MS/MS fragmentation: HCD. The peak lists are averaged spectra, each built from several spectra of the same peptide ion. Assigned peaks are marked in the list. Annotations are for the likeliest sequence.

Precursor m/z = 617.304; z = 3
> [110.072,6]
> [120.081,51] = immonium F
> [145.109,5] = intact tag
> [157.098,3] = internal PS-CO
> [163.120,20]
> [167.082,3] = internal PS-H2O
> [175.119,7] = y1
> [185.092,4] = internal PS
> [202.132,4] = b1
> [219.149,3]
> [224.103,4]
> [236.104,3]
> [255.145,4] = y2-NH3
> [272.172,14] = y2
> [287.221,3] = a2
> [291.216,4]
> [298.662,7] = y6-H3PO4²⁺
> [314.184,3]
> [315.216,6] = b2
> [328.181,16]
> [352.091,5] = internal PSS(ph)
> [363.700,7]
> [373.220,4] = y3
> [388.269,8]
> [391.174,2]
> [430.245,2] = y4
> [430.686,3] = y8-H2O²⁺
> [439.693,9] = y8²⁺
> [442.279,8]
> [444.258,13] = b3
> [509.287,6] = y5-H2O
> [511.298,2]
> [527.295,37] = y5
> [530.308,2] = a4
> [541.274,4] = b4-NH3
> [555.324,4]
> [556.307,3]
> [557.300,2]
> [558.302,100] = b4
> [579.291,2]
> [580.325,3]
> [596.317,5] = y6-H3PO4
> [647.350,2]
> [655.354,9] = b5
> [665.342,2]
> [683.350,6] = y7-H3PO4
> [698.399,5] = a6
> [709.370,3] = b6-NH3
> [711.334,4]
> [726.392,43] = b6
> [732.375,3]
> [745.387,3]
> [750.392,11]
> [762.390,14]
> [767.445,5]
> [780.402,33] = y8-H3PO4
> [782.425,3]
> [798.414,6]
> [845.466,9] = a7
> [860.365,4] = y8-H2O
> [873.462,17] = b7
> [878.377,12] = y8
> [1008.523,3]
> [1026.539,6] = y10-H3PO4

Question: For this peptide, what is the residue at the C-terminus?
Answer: Arginine, R.

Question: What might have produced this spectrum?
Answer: (itraq4)-GIENPAFVPSS(ph)PGTPR - 0.98